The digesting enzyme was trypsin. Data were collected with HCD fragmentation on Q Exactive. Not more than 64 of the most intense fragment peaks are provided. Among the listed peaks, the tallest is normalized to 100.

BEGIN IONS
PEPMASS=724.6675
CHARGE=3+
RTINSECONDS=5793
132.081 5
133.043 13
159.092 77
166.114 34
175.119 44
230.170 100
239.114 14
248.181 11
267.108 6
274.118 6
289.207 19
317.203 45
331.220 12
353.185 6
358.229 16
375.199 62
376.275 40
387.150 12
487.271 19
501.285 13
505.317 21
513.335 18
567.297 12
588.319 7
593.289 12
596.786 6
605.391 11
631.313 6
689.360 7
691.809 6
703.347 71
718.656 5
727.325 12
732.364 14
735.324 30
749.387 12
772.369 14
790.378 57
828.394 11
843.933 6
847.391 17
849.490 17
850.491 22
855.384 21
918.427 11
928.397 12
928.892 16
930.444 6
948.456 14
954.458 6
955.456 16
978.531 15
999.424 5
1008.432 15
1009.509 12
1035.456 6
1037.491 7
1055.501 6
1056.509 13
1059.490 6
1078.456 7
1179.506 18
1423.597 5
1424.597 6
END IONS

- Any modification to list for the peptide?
  Yes, it has a TMT 6/10/11-plex tag on the N-terminus and carbamidomethylation on C9.

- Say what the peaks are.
  230.170 (intact tag), 159.092 (immonium W), 703.347 (b5), 375.199 (y6^2), 790.378 (b6), 317.203 (b1), 175.119 (y1), 166.114 (y2^2), 735.324 (y12^2), 289.207 (a1), 1179.506 (y10-NH3), 847.391 (y7-NH3), 928.892 (y16^2+i), 772.369 (b6-H2O), 732.364 (y6-NH3), 133.043 (immonium C(cam)), 501.285 (b3), 928.397 (y16^2), 331.220 (y2), 749.387 (y6), 387.150 (int(PSSD)), 918.427 (y8-NH3), 588.319 (b4), 1078.456 (y9-NH3), 274.118 (int(SW)), 631.313 (y5-NH3), 1424.597 (b11+i), 1059.490 (b8-H2O), 691.809 (y11^2), 1423.597 (b11), 718.656 (precursor-H2O^3)

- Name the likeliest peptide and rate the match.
  1. (+229.16)-SPSSDSWTC(+57.02)ADTSTERR 0.99

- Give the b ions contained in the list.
  b1, b3, b4, b5, b6 and b11.

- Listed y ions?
  y1, y2, y6, y11, y12 and y16.

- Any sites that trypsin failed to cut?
  It contains 1, located after R16.